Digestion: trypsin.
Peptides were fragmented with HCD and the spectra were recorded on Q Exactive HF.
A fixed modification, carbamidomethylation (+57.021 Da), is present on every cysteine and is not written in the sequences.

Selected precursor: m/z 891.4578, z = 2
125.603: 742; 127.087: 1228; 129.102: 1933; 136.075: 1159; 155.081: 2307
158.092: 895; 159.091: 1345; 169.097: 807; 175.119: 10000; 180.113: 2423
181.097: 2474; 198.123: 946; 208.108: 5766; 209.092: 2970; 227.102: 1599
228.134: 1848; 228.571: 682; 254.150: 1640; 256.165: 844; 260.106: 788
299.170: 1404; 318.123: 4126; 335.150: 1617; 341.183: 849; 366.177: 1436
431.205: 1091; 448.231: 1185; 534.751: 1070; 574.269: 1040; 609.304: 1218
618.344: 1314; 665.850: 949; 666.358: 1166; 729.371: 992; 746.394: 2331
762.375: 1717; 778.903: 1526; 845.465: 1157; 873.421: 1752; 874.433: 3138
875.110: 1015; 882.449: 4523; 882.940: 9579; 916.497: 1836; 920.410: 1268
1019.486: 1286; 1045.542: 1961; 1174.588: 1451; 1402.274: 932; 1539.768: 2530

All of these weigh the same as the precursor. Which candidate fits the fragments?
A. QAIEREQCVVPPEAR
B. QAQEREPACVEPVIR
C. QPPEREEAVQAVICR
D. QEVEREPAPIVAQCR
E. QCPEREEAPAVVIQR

Option C. A count of matched b and y ions gives 1 for A, 1 for B, 11 for C, 3 for D and 1 for E.

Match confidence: very high, 99%
Annotation: 158.09 (y1-NH3); 175.12 (y1); 198.12 (a2); 208.11 (b2-H2O); 209.09 (b2-NH3); 227.10 (internal PE); 228.13 (internal VQ); 299.17 (internal AVQ); 318.12 (y2-NH3); 335.15 (y2); 431.21 (y3-NH3); 448.23 (y3); 574.27 (b10-NH3^2); 609.30 (b11-H2O^2); 618.34 (y5); 665.85 (y11^2); 666.36 (y11^2 iso1); 729.37 (y6-NH3); 746.39 (y6); 778.90 (y13^2); 845.47 (y7); 882.45 (p-H2O^2); 882.94 (p-NH3^2); 916.50 (y8); 920.41 (b8-NH3); 1019.49 (b9-NH3); 1045.54 (y9); 1174.59 (y10); 1539.77 (y13-NH3)